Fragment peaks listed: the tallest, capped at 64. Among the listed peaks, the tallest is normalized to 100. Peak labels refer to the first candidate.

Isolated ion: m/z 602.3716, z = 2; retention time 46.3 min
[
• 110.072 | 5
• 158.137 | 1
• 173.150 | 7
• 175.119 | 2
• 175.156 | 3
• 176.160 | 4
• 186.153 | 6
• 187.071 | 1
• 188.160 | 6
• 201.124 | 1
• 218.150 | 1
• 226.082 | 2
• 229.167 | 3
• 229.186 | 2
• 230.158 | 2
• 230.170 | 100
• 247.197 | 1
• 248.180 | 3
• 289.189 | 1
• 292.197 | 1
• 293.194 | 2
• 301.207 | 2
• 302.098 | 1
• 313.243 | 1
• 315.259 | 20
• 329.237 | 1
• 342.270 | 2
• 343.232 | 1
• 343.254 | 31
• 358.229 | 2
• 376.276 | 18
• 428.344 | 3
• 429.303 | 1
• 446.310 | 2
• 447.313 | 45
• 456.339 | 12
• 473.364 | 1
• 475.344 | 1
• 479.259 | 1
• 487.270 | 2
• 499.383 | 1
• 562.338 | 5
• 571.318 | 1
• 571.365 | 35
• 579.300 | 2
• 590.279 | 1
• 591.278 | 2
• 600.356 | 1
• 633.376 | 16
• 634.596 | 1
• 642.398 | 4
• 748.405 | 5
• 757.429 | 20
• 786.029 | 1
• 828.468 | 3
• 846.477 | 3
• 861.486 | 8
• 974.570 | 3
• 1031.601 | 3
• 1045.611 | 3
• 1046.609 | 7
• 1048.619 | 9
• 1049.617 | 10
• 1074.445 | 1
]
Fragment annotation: 376.276 is y1 +K[TMT6plex]; 447.313 is y2 +A; 562.338 is y3 +D; 633.376 is y4 +A; 748.405 is y5 +D; 861.486 is y6 +L; 343.254 is b1 +[TMT6plex]-L; 456.339 is b2 +L; 571.365 is b3 +D; 642.398 is b4 +A; 757.429 is b5 +D; 828.468 is b6 +A; 429.303 is y2-H2O; 315.259 is a1; 428.344 is a2; 187.071 is int. DA; 302.098 is int. DAD; 230.170 is whole tag
Leading candidate: [TMT6plex]-LLDADAK[TMT6plex] (confidence 99%)
Mods: a TMT 6/10/11-plex tag on the N-terminus and a TMT 6/10/11-plex tag on K7 | Molecular formula: C48[13C]8H96N10[15N]2O16 | Theoretical neutral mass: 1202.7276 Da | Precursor error: +0.8 ppm | Explained intensity: 74% | Order not shown by the fragments: none

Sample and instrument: In terms of species, the sample is from Lathyrus oleraceus subsp. oleraceus. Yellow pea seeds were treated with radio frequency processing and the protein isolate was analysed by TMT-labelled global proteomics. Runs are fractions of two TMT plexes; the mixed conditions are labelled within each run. Recorded for this sample: material: seed protein isolate. Digest: trypsin. Precursors were fragmented using HCD; instrument: Q Exactive.